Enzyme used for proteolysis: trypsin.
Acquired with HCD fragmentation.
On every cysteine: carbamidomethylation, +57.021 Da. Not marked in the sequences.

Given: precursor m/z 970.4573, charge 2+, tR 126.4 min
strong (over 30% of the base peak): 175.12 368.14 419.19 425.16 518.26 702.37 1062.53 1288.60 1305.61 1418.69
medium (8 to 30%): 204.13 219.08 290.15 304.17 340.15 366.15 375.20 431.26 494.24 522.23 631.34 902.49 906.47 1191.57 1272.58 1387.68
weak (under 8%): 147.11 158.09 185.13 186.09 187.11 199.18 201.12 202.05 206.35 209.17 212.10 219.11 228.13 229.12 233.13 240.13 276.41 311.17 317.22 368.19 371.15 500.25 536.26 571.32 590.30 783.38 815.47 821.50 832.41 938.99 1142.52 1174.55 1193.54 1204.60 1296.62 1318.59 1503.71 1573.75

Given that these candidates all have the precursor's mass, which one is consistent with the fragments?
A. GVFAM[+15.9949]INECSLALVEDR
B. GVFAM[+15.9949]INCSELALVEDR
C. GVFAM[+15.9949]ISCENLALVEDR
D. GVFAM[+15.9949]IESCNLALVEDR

It's A: GVFAM[+15.9949]INECSLALVEDR. b and y ion matches: 16 for A, 14 for B, 13 for C and 13 for D.

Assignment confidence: 90%
Fragment assignments: 158.09 y1-17, 175.12 y1, 185.13 int. LA, 201.12 int. SL, 219.08 int. AM[+15.9949], 219.11 int. FA, 228.13 int. IN, 229.12 int. VE, 290.15 y2, 304.17 b3, 366.15 int. FAM[+15.9949], 375.20 b4, 419.19 y3, 494.24 a5, 500.25 y4-18, 518.26 y4, 522.23 b5, 631.34 y5, 702.37 y6, 783.38 y13(2+), 815.47 y7, 902.49 y8, 1062.53 y9, 1174.55 y10-17, 1191.57 y10, 1288.60 y11-17, 1305.61 y11, 1418.69 y12, 1503.71 b14-18